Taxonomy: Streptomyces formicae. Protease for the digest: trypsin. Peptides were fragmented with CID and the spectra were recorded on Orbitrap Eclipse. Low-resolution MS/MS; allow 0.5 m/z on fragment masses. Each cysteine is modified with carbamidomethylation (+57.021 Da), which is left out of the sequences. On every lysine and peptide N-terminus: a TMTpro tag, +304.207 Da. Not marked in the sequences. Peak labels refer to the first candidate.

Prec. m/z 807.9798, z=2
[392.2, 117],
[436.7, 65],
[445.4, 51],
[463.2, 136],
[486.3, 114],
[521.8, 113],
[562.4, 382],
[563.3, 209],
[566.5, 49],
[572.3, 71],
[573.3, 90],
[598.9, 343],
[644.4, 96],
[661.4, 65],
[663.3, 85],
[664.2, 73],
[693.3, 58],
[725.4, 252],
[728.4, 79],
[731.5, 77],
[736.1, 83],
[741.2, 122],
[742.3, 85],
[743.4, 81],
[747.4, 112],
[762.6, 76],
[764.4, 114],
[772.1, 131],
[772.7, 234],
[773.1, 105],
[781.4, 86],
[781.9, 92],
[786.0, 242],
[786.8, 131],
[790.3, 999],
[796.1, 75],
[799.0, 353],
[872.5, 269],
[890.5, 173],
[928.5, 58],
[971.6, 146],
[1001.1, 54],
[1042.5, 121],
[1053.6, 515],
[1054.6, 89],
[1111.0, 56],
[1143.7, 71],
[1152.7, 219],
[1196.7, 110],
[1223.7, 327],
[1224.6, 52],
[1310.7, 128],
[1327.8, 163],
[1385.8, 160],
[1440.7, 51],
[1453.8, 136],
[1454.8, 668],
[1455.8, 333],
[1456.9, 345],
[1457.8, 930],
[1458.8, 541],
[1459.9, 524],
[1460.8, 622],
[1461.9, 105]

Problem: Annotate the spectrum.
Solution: y9 = 1053.6; b3 = 562.4; prec-H2O²⁺ = 799.0; y11 = 1223.7; b5 = 872.5; b4 = 725.4; y10 = 1152.7; y8 = 890.5; b10 = 1327.8; b6 = 971.6; b2 = 463.2; b7 = 1042.5; b1 = 392.2; b9-H2O = 1196.7; y6 = 644.4; y5 = 573.3; y9 13C = 1054.6; b8 = 1143.7; y11 13C = 1224.6; b2-H2O = 445.4

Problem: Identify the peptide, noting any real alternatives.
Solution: SAVYFVATALLR
Estimated confidence: very strong

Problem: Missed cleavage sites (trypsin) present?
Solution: None.

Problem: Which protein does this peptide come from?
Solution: DNA 3'-5' helicase (KY5_5947c, A0A291QHP7), residues 65 to 76 (not unique: other genes encoding it, 1).

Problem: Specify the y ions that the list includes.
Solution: y5, y6, y8, y9, y10 and y11.

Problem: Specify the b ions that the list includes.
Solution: b1, b2, b3, b4, b5, b6, b7, b8 and b10.